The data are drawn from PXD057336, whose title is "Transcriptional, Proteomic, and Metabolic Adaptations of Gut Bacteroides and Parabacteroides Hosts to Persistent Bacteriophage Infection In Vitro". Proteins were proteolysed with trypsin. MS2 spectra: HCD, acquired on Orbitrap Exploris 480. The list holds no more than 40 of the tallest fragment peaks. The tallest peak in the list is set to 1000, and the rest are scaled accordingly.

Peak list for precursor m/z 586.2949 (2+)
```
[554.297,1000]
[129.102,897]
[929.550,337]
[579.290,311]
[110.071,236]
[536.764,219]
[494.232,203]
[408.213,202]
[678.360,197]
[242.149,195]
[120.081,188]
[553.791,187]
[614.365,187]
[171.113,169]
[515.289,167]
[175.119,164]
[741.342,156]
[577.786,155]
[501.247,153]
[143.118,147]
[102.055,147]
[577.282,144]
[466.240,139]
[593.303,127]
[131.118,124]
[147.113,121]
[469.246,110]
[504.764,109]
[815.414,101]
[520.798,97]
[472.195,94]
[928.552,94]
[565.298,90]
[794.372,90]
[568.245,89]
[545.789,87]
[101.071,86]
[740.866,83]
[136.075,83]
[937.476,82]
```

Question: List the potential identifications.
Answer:
#1 VAADHVASVM[Oxidation]R (99%)

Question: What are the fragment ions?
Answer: 110.071 -> imm. H; 143.118 -> a2; 171.113 -> b2; 175.119 -> y1; 242.149 -> b3; 408.213 -> y7^2; 466.240 -> a5; 469.246 -> y9-CH4SO^2; 494.232 -> b5; 501.247 -> y9^2; 504.764 -> y10-CH4SO^2; 515.289 -> y5-CH4SO; 536.764 -> y10^2; 554.297 -> precursor-CH4SO^2; 577.786 -> precursor-NH3^2; 579.290 -> y5; 593.303 -> b6; 614.365 -> y6-CH4SO; 678.360 -> y6; 815.414 -> y7; 937.476 -> y9-CH4SO

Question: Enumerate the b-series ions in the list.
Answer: b2, b3, b5 and b6.